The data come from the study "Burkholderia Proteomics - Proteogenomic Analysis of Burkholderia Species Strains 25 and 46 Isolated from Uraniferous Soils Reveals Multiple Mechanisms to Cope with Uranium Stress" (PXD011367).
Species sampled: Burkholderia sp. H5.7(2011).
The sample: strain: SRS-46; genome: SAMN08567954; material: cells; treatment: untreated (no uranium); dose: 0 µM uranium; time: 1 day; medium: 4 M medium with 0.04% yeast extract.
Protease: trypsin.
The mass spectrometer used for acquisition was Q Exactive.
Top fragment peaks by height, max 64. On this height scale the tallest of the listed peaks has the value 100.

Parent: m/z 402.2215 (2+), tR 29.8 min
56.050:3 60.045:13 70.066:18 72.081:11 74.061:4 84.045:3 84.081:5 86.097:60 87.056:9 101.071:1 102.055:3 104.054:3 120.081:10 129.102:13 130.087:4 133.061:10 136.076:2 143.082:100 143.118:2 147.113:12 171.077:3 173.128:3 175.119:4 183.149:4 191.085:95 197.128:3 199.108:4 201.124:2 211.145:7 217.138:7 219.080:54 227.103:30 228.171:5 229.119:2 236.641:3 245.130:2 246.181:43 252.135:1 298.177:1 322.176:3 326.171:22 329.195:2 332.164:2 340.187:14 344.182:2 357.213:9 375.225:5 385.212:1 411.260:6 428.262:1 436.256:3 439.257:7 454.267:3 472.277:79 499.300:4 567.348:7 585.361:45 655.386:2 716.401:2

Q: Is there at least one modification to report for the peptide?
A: No reportable modification.

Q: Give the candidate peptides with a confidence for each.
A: SMLPEVK
Confidence: firm

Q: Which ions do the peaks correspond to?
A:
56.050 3 ?
60.045 13 a1
70.066 18 imm(P)
72.081 11 imm(V)
74.061 4 ?
84.045 3 imm(E-H2O)
84.081 5 imm(K-NH3)
86.097 60 imm(L/I)
87.056 9 ?
101.071 1 ?
102.055 3 imm(E)
104.054 3 imm(M)
120.081 10 ?
129.102 13 y1-H2O
130.087 4 y1-NH3
133.061 10 ?
136.076 2 ?
143.082 100 ?
143.118 2 ?
147.113 12 y1
171.077 3 ?
173.128 3 ?
175.119 4 ?
183.149 4 int LP-CO
191.085 95 a2
197.128 3 ?
199.108 4 int PE-CO
201.124 2 int EV-CO
211.145 7 int LP
217.138 7 int ML-CO
219.080 54 b2
227.103 30 int PE
228.171 5 y2-H2O
229.119 2 int EV
236.641 3 y4^2
245.130 2 int ML
246.181 43 y2
252.135 1 ?
298.177 1 ?
322.176 3 int LPE-H2O
326.171 22 int PEV
329.195 2 ?
332.164 2 b3
340.187 14 int LPE
344.182 2 ?
357.213 9 y3-H2O
375.225 5 y3
385.212 1 ?
411.260 6 ?
428.262 1 ?
436.256 3 ?
439.257 7 int LPEV
454.267 3 y4-H2O
472.277 79 y4
499.300 4 ?
567.348 7 y5-H2O
585.361 45 y5
655.386 2 ?
716.401 2 y6

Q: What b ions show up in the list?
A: b2 and b3.

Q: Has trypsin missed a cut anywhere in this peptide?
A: No.